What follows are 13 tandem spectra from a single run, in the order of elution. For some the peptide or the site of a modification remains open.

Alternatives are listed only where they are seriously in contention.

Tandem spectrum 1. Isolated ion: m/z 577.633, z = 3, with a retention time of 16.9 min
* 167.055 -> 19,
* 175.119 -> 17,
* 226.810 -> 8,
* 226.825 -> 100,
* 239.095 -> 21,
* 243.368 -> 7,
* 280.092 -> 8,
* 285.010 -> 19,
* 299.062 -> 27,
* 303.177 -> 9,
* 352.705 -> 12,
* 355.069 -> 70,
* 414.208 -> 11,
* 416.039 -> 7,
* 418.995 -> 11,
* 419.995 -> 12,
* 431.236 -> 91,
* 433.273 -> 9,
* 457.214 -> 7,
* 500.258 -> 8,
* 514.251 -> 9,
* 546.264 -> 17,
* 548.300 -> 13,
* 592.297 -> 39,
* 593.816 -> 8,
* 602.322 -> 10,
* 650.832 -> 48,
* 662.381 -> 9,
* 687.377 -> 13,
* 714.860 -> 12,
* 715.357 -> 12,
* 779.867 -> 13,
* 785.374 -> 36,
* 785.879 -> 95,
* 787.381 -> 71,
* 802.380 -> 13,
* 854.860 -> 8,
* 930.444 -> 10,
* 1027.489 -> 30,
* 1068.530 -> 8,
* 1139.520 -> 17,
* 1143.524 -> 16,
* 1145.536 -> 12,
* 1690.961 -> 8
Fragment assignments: 175.119 y1; 303.177 y2; 431.236 y3; 546.264 y4; 802.380 y6; 930.444 y7; 1027.489 y8; 514.251 y8(2+); 592.297 y9(2+); 433.273 b1; 548.300 b2; 352.705 b3(2+); 650.832 b8(2+); 714.860 b9(2+); 414.208 y3-NH3; 457.214 y7-NH3(2+); 687.377 b3-NH3; 715.357 b9(2+) iso1
Peptide matches:
- [TMTpro]-QDRPQQQN[Deamidated]QQR: 0.99
Monoisotopic mass: 1729.8780 Da
Cleavages seen: 9 of 10
Species: Bdellovibrio bacteriovorus

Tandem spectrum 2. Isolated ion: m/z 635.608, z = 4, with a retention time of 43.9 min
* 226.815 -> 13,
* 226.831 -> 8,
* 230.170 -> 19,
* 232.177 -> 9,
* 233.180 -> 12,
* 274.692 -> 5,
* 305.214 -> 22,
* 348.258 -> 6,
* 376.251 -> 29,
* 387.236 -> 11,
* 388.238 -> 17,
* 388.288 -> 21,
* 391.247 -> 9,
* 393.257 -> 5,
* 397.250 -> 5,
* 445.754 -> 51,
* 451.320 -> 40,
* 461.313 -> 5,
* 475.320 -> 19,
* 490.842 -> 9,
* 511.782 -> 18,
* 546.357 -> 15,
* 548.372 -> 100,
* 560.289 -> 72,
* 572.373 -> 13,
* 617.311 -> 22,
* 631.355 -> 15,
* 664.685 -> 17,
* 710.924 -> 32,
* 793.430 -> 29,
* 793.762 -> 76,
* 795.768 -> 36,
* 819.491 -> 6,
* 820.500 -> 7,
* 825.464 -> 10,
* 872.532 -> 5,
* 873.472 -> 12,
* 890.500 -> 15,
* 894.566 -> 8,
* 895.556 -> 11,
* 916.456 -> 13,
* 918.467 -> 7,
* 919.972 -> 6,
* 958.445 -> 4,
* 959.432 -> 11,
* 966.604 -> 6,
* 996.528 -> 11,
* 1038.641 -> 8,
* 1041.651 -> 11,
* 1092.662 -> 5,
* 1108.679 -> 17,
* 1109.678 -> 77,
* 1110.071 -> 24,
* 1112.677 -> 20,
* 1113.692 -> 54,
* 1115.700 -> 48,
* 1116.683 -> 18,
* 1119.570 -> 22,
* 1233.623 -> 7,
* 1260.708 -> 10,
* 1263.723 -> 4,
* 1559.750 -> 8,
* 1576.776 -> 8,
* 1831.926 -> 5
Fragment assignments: 451.320 y1; 548.372 y2; 274.692 y2(2+); 490.842 y3(2+); 572.373 y4(2+); 710.924 y6(2+); 825.464 y8(2+); 461.313 b1; 388.238 b4(2+); 890.500 b5; 445.754 b5(2+); 1119.570 b7; 560.289 b7(2+); 1233.623 b8; 617.311 b8(2+); 1559.750 b10; 996.528 b11(2+); 664.685 b11(3+); 873.472 b5-NH3; 631.355 prec-NH3(4+); 305.214 whole tag
Peptide matches:
- [TMTpro]-RVTNDNN[Deamidated]NYYK[TMTpro]PK[TMTpro]: 0.90
- [TMTpro]-RVTNDN[Deamidated]NNYYK[TMTpro]PK[TMTpro]: 0.10
The site of the modification is ambiguous.
Monoisotopic mass: 2538.4012 Da
Cleavages seen: 9 of 12
Species: Bdellovibrio bacteriovorus

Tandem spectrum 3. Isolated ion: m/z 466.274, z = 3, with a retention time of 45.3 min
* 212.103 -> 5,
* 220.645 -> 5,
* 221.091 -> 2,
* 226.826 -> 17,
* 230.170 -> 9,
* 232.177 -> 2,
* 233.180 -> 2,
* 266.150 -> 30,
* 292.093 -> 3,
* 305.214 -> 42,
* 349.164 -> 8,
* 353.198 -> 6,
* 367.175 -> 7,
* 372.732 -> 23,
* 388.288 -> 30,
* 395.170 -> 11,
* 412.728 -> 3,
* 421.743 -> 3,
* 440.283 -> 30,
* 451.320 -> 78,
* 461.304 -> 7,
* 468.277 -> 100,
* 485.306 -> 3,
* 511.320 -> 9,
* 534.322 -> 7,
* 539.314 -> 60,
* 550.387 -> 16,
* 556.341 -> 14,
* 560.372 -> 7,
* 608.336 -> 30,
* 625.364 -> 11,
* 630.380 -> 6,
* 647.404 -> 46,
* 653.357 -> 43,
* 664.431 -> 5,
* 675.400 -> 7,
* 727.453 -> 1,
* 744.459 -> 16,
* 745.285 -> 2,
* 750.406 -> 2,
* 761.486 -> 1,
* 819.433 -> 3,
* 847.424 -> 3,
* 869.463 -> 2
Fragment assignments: 451.320 y1; 550.387 y2; 647.404 y3; 744.459 y4; 372.732 y4(2+); 468.277 b1; 539.314 b2; 653.357 b3; 750.406 b4; 847.424 b5; 630.380 y3-NH3; 440.283 a1; 511.320 a2; 625.364 a3; 819.433 a5; 212.103 internal-NP; 305.214 whole tag
Peptide matches:
- [TMTpro]-YANPN[Ammonia-loss]VK[TMTpro]: 0.75
- something unlisted: 0.25

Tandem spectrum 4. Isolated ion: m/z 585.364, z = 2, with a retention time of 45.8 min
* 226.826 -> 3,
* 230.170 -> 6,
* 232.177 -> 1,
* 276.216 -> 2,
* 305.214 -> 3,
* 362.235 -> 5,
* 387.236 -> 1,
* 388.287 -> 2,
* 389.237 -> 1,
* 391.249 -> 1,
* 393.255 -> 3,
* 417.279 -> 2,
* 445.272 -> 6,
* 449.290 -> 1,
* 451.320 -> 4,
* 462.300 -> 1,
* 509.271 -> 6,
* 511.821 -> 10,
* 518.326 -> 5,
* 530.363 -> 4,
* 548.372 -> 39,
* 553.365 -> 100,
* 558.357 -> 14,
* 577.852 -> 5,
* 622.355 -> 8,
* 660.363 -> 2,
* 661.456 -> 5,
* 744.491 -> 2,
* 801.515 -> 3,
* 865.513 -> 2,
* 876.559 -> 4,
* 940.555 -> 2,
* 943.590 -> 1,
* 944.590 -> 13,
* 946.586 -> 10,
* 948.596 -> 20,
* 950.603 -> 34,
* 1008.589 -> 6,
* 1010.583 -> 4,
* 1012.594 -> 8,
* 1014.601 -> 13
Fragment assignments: 451.320 y1; 548.372 y2; 661.456 y3; 509.271 b5; 622.355 b6; 530.363 y2-H2O; 305.214 whole tag
Peptide matches:
- SQVPPLPK[TMTpro]: 0.35
- something unlisted: 0.65

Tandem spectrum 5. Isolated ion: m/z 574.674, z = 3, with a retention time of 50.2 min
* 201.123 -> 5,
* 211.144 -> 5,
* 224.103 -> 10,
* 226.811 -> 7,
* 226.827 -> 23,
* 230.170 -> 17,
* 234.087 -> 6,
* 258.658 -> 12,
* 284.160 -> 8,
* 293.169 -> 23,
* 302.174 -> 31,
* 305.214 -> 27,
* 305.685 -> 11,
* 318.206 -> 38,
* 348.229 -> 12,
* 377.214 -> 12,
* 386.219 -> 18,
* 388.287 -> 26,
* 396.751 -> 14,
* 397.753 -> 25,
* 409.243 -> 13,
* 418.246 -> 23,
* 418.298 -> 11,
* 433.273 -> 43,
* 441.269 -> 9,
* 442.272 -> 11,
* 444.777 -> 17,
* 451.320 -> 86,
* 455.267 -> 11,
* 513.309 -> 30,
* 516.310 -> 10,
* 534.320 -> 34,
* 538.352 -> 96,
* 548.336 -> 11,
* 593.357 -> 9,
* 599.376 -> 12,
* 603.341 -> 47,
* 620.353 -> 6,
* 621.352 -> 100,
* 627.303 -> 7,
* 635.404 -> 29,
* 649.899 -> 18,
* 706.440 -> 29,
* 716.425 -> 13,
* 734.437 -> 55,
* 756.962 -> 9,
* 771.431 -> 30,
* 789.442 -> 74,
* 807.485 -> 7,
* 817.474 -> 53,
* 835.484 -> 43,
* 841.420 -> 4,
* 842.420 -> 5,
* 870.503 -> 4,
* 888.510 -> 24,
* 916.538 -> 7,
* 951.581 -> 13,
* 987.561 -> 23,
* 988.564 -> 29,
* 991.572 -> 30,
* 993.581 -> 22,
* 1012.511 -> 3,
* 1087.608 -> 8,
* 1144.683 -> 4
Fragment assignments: nothing assigned
Peptide matches: unidentified

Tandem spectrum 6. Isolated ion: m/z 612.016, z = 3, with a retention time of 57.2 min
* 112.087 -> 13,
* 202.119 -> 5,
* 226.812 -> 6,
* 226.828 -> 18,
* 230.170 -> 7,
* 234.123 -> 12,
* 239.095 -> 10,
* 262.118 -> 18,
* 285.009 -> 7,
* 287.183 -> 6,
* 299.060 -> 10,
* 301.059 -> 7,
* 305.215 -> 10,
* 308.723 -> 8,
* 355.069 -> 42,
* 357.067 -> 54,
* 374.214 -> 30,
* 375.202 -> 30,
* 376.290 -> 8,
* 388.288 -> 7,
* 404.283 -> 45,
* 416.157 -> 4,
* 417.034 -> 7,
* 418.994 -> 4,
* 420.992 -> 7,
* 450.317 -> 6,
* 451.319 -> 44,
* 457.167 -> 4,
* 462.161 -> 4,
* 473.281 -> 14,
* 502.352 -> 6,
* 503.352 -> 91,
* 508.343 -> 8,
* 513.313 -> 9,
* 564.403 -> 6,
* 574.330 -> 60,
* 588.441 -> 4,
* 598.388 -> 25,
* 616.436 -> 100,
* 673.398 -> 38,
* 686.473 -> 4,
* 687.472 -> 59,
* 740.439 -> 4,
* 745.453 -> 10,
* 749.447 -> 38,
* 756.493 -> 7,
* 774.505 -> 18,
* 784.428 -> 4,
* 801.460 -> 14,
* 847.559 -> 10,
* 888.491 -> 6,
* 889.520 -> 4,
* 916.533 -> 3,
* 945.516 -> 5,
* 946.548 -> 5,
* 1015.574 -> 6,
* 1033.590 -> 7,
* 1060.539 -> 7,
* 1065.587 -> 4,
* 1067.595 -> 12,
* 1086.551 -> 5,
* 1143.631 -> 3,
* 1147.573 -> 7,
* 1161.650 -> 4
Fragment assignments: 375.202 y3; 1060.539 y10; 1147.573 y11; 404.283 b1; 503.352 b2; 616.436 b3; 687.472 b4; 774.505 b5; 784.428 y7-H2O; 756.493 b5-H2O; 1015.574 b8-NH3; 1143.631 b9-NH3; 376.290 a1; 588.441 a3; 112.087 imm(R-NH3); 305.215 whole tag
Peptide matches:
- [TMTpro]-VVLASNGSQVTVSP[Oxidation]R: 0.40
- something unlisted: 0.60

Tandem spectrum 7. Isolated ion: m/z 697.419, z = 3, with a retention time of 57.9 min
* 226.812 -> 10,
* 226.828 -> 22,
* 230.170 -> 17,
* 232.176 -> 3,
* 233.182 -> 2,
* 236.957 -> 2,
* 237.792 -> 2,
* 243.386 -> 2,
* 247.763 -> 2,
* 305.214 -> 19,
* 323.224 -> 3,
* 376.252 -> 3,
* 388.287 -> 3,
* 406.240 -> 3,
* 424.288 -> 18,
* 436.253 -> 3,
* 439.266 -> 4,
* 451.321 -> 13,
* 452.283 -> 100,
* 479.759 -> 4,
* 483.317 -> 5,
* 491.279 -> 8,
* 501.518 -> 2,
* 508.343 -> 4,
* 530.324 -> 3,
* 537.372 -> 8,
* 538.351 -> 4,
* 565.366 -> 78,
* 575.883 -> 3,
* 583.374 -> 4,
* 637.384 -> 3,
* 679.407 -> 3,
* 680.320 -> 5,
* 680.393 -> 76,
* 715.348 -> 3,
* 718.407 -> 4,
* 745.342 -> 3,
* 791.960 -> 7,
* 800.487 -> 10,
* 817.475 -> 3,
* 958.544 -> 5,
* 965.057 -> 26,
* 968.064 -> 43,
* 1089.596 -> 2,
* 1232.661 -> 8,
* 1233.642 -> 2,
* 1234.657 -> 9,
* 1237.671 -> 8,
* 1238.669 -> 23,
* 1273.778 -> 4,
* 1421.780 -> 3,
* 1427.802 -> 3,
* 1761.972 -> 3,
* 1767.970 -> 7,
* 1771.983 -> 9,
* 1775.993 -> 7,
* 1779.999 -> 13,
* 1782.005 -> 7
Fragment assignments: 451.321 y1; 508.343 y2; 1273.778 y6; 800.487 y9(2+); 376.252 b1; 491.279 b2; 718.407 b4; 817.475 b5; 791.960 b9(2+); 530.324 y4-H2O(2+); 305.214 whole tag
Peptide matches:
- [TMTpro]-ADLNVPVK[TMTpro]DGK[TMTpro] with a sodium ion in place of a proton (+21.982 Da) (unlocalised): 0.40
- something unlisted: 0.60

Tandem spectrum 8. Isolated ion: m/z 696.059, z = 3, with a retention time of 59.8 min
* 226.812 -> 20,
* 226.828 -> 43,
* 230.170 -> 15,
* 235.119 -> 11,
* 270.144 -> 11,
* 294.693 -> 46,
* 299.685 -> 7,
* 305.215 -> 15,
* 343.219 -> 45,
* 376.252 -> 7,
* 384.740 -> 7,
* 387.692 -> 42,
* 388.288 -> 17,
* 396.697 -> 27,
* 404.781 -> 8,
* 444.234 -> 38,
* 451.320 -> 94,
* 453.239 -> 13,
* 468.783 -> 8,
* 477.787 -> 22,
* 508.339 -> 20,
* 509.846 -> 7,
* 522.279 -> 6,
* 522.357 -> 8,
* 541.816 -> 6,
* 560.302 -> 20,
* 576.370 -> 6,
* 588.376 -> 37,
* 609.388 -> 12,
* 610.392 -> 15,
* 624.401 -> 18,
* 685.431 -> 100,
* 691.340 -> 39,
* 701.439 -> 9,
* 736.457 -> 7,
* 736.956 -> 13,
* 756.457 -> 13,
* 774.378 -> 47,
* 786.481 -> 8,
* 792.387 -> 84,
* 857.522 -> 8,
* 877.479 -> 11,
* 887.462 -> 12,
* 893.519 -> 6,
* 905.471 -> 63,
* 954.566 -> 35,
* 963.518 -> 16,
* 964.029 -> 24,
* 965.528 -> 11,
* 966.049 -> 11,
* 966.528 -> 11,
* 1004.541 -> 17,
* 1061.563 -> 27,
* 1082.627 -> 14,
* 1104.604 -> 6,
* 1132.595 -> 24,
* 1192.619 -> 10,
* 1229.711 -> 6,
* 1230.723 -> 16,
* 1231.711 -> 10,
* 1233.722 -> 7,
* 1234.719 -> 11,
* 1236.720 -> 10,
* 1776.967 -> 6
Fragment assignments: 451.320 y1; 588.376 y2; 294.693 y2(2+); 685.431 y3; 343.219 y3(2+); 786.481 y4; 857.522 y5; 954.566 y6; 477.787 y6(2+); 1082.627 y8; 541.816 y8(2+); 560.302 b3; 691.340 b4; 792.387 b5; 905.471 b6; 1004.541 b7; 1061.563 b8; 1132.595 b9; 384.740 y4-H2O(2+); 468.783 y6-H2O(2+); 774.378 b5-H2O; 887.462 b6-H2O; 877.479 a6; 1104.604 a9; 235.119 internal-PH; 270.144 internal-PAT; 305.215 whole tag
Peptide matches:
- [TMTpro]-D[Dehydrated]GTMTLVGAPATPHK[TMTpro]: 0.45
- [TMTpro]-DGT[Dehydrated]MTLVGAPATPHK[TMTpro]: 0.40
- something unlisted: 0.15
The site of the modification is ambiguous.

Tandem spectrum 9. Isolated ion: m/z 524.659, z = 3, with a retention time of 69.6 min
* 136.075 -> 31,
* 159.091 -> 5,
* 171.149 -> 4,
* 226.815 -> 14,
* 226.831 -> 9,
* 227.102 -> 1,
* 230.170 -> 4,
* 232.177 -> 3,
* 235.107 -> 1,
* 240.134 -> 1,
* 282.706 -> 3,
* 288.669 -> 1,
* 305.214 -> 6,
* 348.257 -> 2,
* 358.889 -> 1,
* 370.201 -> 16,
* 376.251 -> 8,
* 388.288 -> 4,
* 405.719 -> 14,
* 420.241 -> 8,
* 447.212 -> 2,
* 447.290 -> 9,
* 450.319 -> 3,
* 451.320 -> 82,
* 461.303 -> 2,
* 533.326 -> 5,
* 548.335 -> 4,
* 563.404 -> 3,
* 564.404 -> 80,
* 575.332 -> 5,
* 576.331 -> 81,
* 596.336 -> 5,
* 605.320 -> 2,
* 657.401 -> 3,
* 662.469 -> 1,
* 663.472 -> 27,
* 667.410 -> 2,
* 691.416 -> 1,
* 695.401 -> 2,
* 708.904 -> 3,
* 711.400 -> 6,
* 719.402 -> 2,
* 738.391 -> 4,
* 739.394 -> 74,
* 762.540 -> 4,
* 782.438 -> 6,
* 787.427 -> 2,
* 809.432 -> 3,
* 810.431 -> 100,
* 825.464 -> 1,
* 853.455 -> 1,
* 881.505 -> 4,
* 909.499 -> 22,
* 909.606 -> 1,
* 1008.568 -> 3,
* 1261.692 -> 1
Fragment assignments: 451.320 y1; 564.404 y2; 282.706 y2(2+); 663.472 y3; 762.540 y4; 376.251 b1; 447.290 b2; 576.331 b3; 739.394 b4; 810.431 b5; 909.499 b6; 1008.568 b7; 348.257 a1; 548.335 a3; 711.400 a4; 782.438 a5; 881.505 a6; 235.107 internal-YA; 136.075 imm(Y); 305.214 whole tag
Peptide matches:
- [TMTpro]-AAEYAVVLK[TMTpro]: 0.99
Monoisotopic mass: 1570.9580 Da
Cleavages seen: 8 of 8

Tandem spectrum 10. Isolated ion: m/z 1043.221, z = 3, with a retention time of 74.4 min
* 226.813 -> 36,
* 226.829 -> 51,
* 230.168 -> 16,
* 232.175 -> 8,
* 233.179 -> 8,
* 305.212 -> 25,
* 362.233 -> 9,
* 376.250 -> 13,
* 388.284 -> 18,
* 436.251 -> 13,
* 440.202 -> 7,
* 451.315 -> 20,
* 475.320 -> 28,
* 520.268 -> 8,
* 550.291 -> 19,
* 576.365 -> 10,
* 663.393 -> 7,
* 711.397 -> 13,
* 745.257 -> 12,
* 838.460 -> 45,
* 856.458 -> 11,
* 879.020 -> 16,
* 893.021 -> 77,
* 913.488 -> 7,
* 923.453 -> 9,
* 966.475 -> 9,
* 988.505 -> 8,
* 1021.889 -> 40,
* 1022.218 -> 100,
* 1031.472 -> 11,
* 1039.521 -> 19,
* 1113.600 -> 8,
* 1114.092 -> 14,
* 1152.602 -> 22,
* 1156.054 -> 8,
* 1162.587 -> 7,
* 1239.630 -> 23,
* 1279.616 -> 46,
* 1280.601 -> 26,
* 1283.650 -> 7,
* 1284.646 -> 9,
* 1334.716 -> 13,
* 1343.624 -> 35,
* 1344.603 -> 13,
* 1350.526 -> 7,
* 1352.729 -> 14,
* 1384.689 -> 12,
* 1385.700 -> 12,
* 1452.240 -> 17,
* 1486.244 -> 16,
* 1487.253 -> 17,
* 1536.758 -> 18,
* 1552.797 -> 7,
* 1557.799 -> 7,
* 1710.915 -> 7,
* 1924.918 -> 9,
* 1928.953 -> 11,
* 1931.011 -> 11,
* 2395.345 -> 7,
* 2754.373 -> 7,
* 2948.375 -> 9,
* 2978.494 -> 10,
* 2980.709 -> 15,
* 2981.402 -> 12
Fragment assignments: 451.315 y1; 711.397 y3; 1343.624 y9; 988.505 y12(2+); 362.233 b1; 475.320 b2; 576.365 b3; 838.460 b5; 1039.521 b8; 1152.602 b9; 1239.630 b10; 1352.729 b11; 893.021 b12(2+); 966.475 y6-CH4SO; 1334.716 b11-H2O; 305.212 whole tag
Peptide matches:
- [TMTpro]-GLTFDSGGISIK[TMTpro]PSEGM[Oxidation]DEMK[TMTpro]: 0.90
- [TMTpro]-GLTFDSGGISIK[TMTpro]P[Oxidation]SEGMDEMK[TMTpro]: 0.05
The site of the modification is ambiguous.
Monoisotopic mass: 3126.6399 Da
Cleavages seen: 11 of 20

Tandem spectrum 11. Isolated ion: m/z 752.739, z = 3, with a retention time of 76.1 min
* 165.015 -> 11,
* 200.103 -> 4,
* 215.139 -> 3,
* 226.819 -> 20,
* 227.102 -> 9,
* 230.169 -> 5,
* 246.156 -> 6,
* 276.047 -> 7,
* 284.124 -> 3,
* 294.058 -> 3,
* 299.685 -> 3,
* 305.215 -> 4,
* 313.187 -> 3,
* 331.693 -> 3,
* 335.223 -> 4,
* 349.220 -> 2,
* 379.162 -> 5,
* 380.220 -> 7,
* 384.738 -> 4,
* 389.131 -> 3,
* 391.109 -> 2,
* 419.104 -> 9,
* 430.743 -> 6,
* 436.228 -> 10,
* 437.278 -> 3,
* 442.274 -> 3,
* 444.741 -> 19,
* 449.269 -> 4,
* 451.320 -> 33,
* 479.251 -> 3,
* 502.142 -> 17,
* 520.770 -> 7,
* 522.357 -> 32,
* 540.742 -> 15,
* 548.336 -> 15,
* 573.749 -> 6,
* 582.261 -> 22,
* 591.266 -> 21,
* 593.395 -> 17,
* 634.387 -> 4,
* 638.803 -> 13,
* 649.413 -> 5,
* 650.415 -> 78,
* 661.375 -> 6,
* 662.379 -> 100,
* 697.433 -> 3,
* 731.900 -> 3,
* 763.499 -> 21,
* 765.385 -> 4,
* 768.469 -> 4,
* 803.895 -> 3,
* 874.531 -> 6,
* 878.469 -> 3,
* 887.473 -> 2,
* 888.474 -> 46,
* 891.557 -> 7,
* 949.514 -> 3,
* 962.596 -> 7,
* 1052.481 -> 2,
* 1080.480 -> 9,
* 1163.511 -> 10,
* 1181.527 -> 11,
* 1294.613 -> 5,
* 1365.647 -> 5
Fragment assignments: 246.156 y2; 765.385 y7; 878.469 y8; 949.514 y9; 442.274 b1; 299.685 b3(2+); 697.433 b4; 349.220 b4(2+); 768.469 b5; 384.738 b5(2+); 305.215 whole tag
Peptide matches:
- [TMTpro]-HVGVAPADAANALGSFIN[Deamidated]AR: 0.65
- something unlisted: 0.35

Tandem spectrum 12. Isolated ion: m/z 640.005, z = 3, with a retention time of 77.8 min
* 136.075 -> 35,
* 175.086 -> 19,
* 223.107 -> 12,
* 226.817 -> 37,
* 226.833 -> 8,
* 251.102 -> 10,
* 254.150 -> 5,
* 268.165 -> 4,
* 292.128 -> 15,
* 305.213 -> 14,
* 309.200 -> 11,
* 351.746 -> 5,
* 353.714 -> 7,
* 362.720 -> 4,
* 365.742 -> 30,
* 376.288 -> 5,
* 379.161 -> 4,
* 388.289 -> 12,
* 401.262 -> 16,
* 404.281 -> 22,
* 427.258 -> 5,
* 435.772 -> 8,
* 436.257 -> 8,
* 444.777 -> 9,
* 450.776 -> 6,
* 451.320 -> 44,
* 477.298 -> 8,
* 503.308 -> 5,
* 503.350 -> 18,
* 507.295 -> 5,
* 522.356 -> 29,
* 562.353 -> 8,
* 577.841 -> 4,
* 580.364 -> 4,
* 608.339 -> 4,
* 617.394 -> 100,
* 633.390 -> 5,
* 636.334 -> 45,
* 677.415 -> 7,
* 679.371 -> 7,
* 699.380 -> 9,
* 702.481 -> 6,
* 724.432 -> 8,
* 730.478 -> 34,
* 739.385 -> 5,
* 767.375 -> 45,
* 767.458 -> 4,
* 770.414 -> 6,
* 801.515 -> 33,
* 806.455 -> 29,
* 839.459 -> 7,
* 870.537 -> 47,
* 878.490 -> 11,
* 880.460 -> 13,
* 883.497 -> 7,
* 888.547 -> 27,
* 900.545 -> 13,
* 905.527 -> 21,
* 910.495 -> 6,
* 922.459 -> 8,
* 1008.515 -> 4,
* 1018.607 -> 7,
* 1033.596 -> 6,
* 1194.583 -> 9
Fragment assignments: 451.320 y1; 522.356 y2; 724.432 y3; 362.720 y3(2+); 839.459 y4; 910.495 y5; 436.257 b1; 507.295 b2; 636.334 b3; 767.375 b4; 880.460 b5; 1008.515 b6; 1194.583 b8; 608.339 a3; 739.385 a4; 305.213 whole tag
Peptide matches:
- [TMTpro]-MAEMIQADW[Oxidation]AK[TMTpro]: 0.90
Monoisotopic mass: 1916.9985 Da
Cleavages seen: 10 of 10

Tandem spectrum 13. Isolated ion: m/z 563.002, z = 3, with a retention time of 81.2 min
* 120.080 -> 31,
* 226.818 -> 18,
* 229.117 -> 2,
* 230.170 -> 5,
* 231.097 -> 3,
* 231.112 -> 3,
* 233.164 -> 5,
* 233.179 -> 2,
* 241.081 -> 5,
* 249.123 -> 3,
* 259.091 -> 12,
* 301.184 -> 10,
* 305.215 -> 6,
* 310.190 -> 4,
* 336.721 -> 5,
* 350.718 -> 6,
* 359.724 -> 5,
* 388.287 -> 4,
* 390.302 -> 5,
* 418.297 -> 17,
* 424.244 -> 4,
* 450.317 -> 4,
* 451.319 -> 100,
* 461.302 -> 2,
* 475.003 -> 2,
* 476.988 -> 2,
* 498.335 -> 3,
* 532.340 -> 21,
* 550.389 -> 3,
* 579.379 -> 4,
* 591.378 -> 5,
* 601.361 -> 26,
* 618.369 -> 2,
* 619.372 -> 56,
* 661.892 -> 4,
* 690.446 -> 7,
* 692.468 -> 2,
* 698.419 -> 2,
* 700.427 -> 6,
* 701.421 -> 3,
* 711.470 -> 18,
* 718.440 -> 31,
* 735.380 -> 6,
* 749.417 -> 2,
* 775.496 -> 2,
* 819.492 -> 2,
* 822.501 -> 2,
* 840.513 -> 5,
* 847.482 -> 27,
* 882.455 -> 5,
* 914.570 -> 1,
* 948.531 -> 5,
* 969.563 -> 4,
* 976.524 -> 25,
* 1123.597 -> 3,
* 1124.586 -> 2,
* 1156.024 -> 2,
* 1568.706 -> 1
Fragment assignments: 451.319 y1; 711.470 y3; 840.513 y4; 969.563 y5; 418.297 b1; 532.340 b2; 619.372 b3; 718.440 b4; 847.482 b5; 976.524 b6; 1123.597 b7; 822.501 y4-H2O; 601.361 b3-H2O; 700.427 b4-H2O; 390.302 a1; 591.378 a3; 690.446 a4; 819.492 a5; 948.531 a6; 229.117 internal-VE; 231.097 internal-EE-CO; 241.081 internal-EE-H2O; 259.091 internal-EE; 120.080 imm(F); 305.215 whole tag
Peptide matches:
- [TMTpro]-INSVEEFIK[TMTpro]: 0.99
Monoisotopic mass: 1685.9849 Da
Cleavages seen: 8 of 8
Species: Bdellovibrio bacteriovorus

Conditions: Enzyme used for proteolysis: trypsin. Spectra from Orbitrap Fusion Lumos.